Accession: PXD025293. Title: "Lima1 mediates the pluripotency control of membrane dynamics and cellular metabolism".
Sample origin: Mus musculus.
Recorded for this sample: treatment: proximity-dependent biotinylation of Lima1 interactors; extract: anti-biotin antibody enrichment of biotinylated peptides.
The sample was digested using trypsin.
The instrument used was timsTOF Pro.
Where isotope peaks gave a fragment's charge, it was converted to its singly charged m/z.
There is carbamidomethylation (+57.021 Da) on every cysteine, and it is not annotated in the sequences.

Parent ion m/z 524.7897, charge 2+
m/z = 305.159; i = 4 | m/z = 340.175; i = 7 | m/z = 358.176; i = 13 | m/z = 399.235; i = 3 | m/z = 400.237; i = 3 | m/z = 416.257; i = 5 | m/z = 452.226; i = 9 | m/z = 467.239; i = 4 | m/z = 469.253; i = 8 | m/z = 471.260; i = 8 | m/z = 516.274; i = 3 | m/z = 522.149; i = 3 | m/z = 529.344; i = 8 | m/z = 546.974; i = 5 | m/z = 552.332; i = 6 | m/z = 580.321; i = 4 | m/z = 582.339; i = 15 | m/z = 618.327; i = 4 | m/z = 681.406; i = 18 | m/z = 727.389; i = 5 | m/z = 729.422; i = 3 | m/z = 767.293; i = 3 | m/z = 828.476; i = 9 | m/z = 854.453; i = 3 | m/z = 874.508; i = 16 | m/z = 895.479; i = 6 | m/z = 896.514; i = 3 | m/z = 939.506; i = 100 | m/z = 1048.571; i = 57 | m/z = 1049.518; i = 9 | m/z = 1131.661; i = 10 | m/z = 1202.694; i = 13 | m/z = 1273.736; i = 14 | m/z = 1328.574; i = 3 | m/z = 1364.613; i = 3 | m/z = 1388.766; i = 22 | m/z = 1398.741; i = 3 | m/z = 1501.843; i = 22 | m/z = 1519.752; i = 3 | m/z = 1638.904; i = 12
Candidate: HT[Dehydrated]FVIFFR, 85% / something else, 15%
Modifications: dehydration on T2
Monoisotopic mass: 1047.5654 Da
Explained intensity: 32%
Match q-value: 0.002
Protein match: Fanconi anemia group D2 protein homolog (Fancd2, Q80V62)
Protein's organism: Mus musculus
Marked peaks: [(469.253, "y3"), (582.339, "y4"), (681.406, "y5"), (828.476, "y6"), (467.239, "b4"), (580.321, "b5"), (727.389, "b6"), (305.159, "y2-NH3"), (452.226, "y3-NH3"), (340.175, "a3"), (516.274, "precursor-NH3 2+"), (1048.571, "precursor")]